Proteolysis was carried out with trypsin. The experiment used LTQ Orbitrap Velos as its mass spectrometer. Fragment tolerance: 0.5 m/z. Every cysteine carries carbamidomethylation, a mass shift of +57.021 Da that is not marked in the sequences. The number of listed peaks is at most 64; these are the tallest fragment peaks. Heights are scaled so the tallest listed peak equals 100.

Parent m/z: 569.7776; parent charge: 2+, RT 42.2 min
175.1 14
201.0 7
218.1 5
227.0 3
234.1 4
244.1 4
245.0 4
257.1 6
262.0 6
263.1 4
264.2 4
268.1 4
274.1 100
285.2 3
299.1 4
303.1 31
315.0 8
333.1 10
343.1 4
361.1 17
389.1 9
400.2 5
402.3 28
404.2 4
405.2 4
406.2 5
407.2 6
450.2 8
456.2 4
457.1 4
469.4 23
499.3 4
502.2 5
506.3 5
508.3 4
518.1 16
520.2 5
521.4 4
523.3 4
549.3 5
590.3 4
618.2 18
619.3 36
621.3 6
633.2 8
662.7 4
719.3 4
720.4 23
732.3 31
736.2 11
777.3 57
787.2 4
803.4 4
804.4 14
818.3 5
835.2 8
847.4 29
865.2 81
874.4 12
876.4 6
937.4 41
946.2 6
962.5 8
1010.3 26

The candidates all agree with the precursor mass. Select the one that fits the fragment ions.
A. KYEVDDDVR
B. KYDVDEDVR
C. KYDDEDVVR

Option B, KYDVDEDVR. Number of matched b and y ions: 8 for A, 12 for B and 9 for C.

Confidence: near certain
Matched peaks: 274.1: y2, 865.2: b7, 732.3: y6, 847.4: y7, 1010.3: y8, 518.1: y4, 175.1: y1, 389.1: y3 or b3-H2O, 633.2: y5, 257.1: y2-NH3, 407.2: b3, 621.3: b5, 506.3: b4, 264.2: a2